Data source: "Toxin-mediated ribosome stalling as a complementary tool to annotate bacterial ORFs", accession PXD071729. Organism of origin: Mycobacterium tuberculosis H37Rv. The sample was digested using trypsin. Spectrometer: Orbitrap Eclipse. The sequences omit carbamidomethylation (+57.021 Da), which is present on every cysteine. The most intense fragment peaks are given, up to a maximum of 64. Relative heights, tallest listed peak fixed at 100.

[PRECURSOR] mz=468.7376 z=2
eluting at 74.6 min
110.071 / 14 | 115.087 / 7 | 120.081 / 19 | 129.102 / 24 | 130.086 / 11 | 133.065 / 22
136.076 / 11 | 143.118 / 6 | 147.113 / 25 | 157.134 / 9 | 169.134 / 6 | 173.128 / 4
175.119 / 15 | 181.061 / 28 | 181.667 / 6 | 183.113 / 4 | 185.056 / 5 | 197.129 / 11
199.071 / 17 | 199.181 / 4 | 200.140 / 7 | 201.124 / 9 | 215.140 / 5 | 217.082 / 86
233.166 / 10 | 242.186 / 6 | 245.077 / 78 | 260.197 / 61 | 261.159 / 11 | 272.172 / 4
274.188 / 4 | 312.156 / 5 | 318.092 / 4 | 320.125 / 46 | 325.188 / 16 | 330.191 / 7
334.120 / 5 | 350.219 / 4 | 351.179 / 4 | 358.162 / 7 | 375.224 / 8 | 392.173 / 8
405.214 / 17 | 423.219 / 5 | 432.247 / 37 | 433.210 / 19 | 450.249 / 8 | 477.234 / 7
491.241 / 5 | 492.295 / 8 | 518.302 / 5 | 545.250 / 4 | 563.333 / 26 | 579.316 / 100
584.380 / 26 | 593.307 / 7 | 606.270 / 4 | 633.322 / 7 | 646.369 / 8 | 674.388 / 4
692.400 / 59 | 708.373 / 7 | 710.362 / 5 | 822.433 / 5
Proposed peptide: DEIFGDLK [99%]
Molecular formula: C42H65N9O15
Bond coverage: 6 of 7
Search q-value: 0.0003
Protein match: Bifunctional protein FolD (folD, P9WG81)
Location: 13-20
What each peak is:
120.081: imm F
129.102: y1-18
130.086: y1-17
147.113: y1
217.082: a2
233.166: internal IF-28
242.186: y2-18
245.077: b2
260.197: y2
261.159: internal IF
320.125: internal FGD
358.162: b3
375.224: y3
432.247: y4
433.210: internal IFGD
579.316: y5
674.388: y6-18
692.400: y6
Looks chimeric with: VIHAAAPCPVQIK [z=3] - b3 350.219, b5 492.295, b6 563.333, y5 584.380